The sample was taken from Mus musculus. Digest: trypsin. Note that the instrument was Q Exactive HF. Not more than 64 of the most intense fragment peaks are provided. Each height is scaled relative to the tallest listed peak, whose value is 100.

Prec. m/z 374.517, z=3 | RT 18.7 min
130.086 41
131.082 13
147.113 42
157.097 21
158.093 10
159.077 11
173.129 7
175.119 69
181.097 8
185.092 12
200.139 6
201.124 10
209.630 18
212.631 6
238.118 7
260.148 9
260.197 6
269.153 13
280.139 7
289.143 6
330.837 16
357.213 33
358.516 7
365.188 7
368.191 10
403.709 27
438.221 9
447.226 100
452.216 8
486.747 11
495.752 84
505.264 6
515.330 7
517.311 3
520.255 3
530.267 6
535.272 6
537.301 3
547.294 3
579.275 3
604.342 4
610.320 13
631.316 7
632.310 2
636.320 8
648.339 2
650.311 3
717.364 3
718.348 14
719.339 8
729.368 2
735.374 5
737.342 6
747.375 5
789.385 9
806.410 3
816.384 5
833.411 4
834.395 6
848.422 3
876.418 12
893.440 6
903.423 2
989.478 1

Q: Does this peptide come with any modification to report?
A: None.

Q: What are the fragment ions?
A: [(175.119, "y1"), (209.630, "y3^2"), (547.294, "y4"), (648.339, "y5"), (735.374, "y6"), (368.191, "y6^2"), (806.410, "y7"), (403.709, "y7^2"), (893.440, "y8"), (447.226, "y8^2"), (495.752, "y9^2"), (330.837, "y9^3"), (158.093, "y1-NH3"), (530.267, "y4-NH3"), (631.316, "y5-NH3"), (717.364, "y6-H2O"), (718.348, "y6-NH3"), (789.385, "y7-NH3"), (876.418, "y8-NH3"), (438.221, "y8-H2O^2"), (486.747, "y9-H2O^2"), (131.082, "internal SA-CO"), (157.097, "internal PS-CO"), (159.077, "internal SA"), (185.092, "internal PS")]

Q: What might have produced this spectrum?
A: MPSASTESRR [0.99]